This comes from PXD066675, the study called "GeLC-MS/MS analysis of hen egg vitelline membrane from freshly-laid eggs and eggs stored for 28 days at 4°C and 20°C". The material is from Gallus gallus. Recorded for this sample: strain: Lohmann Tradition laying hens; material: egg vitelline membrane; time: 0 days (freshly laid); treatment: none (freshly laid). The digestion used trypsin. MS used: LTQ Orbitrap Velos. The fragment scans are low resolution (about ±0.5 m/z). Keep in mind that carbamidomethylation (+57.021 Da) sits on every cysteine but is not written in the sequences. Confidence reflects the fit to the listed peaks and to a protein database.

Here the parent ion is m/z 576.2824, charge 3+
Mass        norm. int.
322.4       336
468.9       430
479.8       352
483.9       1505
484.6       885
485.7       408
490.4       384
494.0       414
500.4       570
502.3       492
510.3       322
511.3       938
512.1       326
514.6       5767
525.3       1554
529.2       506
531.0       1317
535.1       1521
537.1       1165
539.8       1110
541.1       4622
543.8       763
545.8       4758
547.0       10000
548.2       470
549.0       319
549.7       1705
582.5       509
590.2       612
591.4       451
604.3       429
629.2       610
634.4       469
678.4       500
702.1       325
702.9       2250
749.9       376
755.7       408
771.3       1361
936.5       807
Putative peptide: no confident match
Neutral mass: 1725.825 Da